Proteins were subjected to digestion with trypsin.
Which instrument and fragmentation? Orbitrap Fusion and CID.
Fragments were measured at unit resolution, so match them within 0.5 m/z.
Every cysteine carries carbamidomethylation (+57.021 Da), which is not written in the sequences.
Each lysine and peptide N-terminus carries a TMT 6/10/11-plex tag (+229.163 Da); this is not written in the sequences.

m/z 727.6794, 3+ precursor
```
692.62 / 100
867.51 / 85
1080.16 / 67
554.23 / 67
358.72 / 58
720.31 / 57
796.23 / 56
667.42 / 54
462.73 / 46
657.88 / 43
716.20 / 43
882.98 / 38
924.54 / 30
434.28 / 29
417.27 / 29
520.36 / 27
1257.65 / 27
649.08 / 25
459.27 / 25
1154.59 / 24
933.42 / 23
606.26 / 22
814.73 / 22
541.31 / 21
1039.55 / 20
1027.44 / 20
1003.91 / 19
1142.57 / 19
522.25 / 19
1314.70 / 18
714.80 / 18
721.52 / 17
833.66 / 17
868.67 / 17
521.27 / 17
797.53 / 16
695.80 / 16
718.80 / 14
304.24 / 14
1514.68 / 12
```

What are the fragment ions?
304.24 y2
417.27 y3
554.23 y4
667.42 y5
924.54 y8
462.73 y8^2+
1039.55 y9
520.36 y9^2+
1154.59 y10
459.27 b2
606.26 b3
720.31 b4
1027.44 b6
1142.57 b7
1257.65 b8
1514.68 b11
814.73 b12^2+
882.98 b13^2+
1003.91 b15^2+
434.28 y7^2+ or b5^2+
649.08 b9-H2O^2+ or y11-H2O^2+
657.88 y11^2+ or b9^2+
867.51 y7 or b5
1314.70 y11 or b9

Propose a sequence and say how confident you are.
TQFNFCDDGAEIHLER
How sure: 0.99

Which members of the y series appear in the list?
y2, y3, y4, y5, y8, y9 and y10.

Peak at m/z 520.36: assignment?
That peak, m/z 520.36, is y9^2+: the last 9 residues (DGAEIHLER), charge 2+.